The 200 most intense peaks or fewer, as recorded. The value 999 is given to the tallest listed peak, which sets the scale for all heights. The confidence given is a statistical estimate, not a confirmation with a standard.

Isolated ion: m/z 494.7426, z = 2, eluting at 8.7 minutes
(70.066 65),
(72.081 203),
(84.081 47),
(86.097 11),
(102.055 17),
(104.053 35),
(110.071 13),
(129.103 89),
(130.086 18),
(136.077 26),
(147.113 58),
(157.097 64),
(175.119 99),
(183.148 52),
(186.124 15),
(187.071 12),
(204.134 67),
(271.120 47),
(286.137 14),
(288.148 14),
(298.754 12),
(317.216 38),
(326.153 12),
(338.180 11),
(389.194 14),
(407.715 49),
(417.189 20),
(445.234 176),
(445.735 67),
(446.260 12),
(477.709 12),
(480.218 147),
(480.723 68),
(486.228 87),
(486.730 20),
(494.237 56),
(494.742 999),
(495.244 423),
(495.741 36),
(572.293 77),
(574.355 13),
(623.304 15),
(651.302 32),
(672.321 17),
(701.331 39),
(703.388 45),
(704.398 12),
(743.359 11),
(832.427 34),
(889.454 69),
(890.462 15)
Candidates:
- MREPHYR (0.85)
- something unlisted (0.15)
Mods: none
Chemical formula: C42H65N15O11S
Matched intensity: 58%
Bonds covered: 4 of 6
From protein: Small ribosomal subunit protein bS16 (rpsP, Q0RDP2)
Taxon: Frankia alni
Measured neutral mass: 987.471 Da
Residues the ladder does not order: M1-R2, P4-H5
Matched peaks:
70.07,imm P
102.06,imm E
104.05,imm M
110.07,imm H
136.08,imm Y
175.12,y1
271.12,b2-NH3
288.15,b2
326.15,b5++
338.18,y2
389.19,a3
417.19,b3
486.23,p-NH3++
486.73,p-NH3++ M+1
494.74,p++
495.24,p++ M+1
495.74,p++ M+2
572.29,y4
623.30,a5
651.30,b5
701.33,y5

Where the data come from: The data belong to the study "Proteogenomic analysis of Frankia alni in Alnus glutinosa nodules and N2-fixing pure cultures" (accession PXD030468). Sample from Frankia alni. Sample details: strain: ACN14a. The sample was digested using trypsin. Instrument used: Q Exactive HF.